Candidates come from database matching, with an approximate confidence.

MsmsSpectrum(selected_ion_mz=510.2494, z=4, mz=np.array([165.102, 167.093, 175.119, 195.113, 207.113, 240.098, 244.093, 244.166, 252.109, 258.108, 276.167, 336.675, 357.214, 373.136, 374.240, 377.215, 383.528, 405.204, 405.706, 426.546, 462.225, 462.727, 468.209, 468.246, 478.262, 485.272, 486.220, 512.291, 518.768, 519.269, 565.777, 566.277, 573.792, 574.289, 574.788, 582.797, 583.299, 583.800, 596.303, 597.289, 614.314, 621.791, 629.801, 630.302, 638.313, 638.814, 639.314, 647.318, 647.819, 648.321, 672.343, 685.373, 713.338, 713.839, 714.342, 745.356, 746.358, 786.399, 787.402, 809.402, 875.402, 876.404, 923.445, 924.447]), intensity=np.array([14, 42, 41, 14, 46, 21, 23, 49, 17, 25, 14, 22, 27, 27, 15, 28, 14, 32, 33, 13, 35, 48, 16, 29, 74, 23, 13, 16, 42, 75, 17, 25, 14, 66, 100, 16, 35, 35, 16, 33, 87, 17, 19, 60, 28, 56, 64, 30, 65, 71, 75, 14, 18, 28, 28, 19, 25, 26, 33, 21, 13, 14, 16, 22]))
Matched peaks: y1 +R (175.119), y2 +T (276.167), y3 +T (377.215), y4 +T (478.262), y5 +H(+57.02) (672.343), y5²⁺ (336.675), y6 +H (809.402), y6²⁺ (405.204), y7 +N (923.445), y7²⁺ (462.225), y8²⁺ +L (518.768), y9²⁺ +Q (582.797), y10²⁺ +E (647.318), b3 +KLD (357.214), b4 +Q (485.272), b5 +E (614.314), b6 +M (745.356), y9-H2O²⁺ (573.792), y9-NH3²⁺ (574.289), y10-H2O²⁺ (638.313), b4-NH3 (468.246), b5-H2O (596.303), b5-NH3 (597.289), int QE-H2O (240.098), int DQ (244.093), int NH (252.109), int QE (258.108), int DQE (373.136), int LDQE (486.220), y6²⁺ 13C (405.706)
Shortlist: {"KLDQEMEQLNHH(+57.02)TTTR": "90%"}
Monoisotopic mass: 2036.9698 Da | Error: -0.6 ppm | Share of listed intensity explained: 45% | Cleavages seen: 13 of 15 | Protein match: DNA repair protein RAD50 (RAD50, Q92878) | Residues: 520-535 | Protein's organism: Homo sapiens | Order taken from the database: K1-D3

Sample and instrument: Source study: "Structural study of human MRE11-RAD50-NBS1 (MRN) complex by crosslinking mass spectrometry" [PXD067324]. Organism of origin: Homo sapiens. Experimental condition: material: purified recombinant MRN complex with ATM and DNA; strain: Expi293F (expression host); treatment: BS3 crosslinking with 80 bp dsDNA, ATP and ATM; extract: in-gel trypsin digest. Digestion protease: trypsin. Run on Orbitrap Exploris 480. Note that fragments of known charge are reported as if singly charged.